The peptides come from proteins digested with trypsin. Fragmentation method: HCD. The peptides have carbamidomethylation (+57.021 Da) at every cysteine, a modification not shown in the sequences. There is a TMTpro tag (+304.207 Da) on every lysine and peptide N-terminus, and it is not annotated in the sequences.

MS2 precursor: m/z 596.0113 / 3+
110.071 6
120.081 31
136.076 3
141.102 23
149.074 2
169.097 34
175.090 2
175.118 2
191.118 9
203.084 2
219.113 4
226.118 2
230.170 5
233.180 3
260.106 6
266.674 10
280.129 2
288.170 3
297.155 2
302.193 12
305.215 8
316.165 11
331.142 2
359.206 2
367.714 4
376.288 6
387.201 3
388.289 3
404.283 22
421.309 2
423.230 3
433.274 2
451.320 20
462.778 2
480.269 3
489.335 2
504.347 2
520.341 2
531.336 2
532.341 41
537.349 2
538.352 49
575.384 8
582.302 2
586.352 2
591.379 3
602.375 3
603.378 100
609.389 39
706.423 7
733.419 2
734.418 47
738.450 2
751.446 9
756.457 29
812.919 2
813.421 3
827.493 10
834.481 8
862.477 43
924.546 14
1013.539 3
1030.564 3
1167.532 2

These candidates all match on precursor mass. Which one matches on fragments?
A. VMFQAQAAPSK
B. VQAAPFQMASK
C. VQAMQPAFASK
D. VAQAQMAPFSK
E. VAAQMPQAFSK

Option C, VQAMQPAFASK. b and y ion matches: 3 for A, 6 for B, 13 for C, 4 for D and 5 for E.

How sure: 99%
Interpreted peaks: {"451.320": "y_1 +K", "538.352": "y_2 +S", "609.389": "y_3 +A", "756.457": "y_4 +F", "827.493": "y_5 +A", "924.546": "y_6 +P", "462.778": "y_6++", "404.283": "b_1 +V", "532.341": "b_2 +Q", "603.378": "b_3 +A", "734.418": "b_4 +M", "862.477": "b_5 +Q", "1030.564": "b_7 +PA", "520.341": "y_2-H2O", "591.379": "y_3-H2O", "738.450": "y_4-H2O", "586.352": "b_3-NH3", "1013.539": "b_7-NH3", "376.288": "a_1", "504.347": "a_2", "575.384": "a_3", "706.423": "a_4", "834.481": "a_5", "141.102": "PA-CO internal", "169.097": "PA internal", "175.090": "AM-CO internal", "191.118": "AF-CO internal", "203.084": "AM internal", "219.113": "AF internal", "226.118": "QP internal", "260.106": "MQ internal", "297.155": "QPA internal", "316.165": "PAF internal", "331.142": "QAM internal", "387.201": "PAFA internal", "120.081": "imm(F)", "305.215": "whole tag"}